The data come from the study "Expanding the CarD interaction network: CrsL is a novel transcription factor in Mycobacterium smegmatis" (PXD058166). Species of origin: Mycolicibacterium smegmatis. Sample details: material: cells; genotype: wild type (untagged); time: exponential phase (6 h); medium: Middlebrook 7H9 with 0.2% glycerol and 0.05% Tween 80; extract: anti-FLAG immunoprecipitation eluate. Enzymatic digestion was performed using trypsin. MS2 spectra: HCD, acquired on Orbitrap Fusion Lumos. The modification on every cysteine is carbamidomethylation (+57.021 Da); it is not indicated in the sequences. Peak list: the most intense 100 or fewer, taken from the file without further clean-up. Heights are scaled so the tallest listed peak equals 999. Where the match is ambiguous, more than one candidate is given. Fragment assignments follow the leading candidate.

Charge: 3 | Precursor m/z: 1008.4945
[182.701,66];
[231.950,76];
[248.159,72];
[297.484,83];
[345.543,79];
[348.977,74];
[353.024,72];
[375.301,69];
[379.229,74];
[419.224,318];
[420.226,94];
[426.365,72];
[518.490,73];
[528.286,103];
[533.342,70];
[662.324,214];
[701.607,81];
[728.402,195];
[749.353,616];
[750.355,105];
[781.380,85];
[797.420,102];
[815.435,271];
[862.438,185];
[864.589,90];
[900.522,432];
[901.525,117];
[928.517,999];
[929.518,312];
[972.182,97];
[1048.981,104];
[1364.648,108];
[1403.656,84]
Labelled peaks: 248.16 = y_2, 419.22 = y_4, 662.32 = y_6, 749.35 = y_7, 862.44 = y_8, 1364.65 = y_12, 528.29 = b_5, 728.40 = b_7, 815.44 = b_8, 928.52 = b_9, 1403.66 = y_13-H2O, 797.42 = b_8-H2O, 900.52 = a_9, 420.23 = y_4 M+1, 750.36 = y_7 M+1, 901.53 = a_9 M+1, 929.52 = b_9 M+1
Sequence: NSRVASISLPTSCASAGTQCLISGWGNTK, high
Molecular formula: C125H207N39O44S2; Calculated monoisotopic mass: 3022.4601 Da; Matched intensity: 77%; Bonds covered: 10 of 28; Species: Bos taurus; Measured neutral mass: 3022.462 Da; Termini: one end was not made by the enzyme